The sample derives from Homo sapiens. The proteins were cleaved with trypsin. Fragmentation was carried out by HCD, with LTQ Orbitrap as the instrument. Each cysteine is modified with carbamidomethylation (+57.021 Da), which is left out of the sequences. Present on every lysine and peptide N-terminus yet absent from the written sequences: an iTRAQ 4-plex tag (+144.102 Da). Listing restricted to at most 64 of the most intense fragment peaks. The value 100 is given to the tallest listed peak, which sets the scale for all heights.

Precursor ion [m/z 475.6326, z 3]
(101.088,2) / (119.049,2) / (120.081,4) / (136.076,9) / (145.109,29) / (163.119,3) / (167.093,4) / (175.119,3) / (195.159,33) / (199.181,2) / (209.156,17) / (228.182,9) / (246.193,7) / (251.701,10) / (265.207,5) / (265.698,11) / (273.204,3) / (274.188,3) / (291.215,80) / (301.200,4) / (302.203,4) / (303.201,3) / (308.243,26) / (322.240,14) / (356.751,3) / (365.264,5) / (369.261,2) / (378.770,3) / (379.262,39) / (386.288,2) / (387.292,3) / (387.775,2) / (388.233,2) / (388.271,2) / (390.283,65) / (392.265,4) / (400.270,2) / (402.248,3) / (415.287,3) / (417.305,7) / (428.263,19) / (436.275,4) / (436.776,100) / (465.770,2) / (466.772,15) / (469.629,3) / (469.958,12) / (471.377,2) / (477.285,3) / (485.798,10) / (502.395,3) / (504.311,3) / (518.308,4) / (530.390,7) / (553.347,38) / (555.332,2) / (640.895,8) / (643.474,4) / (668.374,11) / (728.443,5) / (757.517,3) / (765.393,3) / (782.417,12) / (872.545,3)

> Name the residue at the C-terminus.
K, that is, lysine.

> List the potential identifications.
KLINDYVK [high]

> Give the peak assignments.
{"immonium Y": 136.076, "whole tag": 145.109, "b1(2+)": 209.156, "b2(2+)": 265.698, "y1-18": 273.204, "y1-17": 274.188, "y1": 291.215, "b3(2+)": 322.240, "b4(2+)": 379.262, "y2": 390.283, "b1": 417.305, "b5-17(2+)": 428.263, "b5(2+)": 436.776, "prec-18(3+)": 469.629, "prec-17(3+)": 469.958, "a2": 502.395, "b6(2+)": 518.308, "b2": 530.390, "y3": 553.347, "b3": 643.474, "y4": 668.374, "b4": 757.517, "y5-17": 765.393, "y5": 782.417, "b5": 872.545}